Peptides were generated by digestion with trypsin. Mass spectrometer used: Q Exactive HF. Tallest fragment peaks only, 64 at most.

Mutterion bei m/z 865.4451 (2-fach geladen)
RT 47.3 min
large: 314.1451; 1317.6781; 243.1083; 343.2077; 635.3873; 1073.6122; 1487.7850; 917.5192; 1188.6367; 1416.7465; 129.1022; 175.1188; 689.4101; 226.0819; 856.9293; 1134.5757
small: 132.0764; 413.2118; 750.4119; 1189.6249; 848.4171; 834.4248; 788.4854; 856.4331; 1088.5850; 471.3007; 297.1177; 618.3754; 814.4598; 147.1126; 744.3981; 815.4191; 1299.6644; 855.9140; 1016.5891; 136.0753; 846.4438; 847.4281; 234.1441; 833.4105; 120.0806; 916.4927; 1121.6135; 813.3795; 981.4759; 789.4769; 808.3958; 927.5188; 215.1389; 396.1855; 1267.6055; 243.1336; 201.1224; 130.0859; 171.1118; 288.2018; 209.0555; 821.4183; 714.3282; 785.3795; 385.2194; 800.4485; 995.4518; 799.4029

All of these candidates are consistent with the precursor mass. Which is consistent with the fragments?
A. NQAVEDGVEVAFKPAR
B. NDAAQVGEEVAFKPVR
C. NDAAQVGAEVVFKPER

Choice A, NQAVEDGVEVAFKPAR.

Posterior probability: 0.99
Fragment ions: 120.0806 imm. F | 171.1118 internal-AV | 175.1188 y1 | 226.0819 b2-NH3 | 243.1083 b2 | 297.1177 b3-NH3 | 314.1451 b3 | 343.2077 y3 | 385.2194 a4 | 396.1855 b4-NH3 | 413.2118 b4 | 471.3007 y4 | 618.3754 y5 | 689.4101 y6 | 744.3981 y14 2+ | 785.3795 a8 | 788.4854 y7 | 813.3795 b8 | 856.4331 precursor-H2O 2+ | 856.9293 precursor-NH3 2+ | 917.5192 y8 | 1016.5891 y9 | 1073.6122 y10 | 1188.6367 y11 | 1299.6644 y12-H2O | 1317.6781 y12 | 1416.7465 y13 | 1487.7850 y14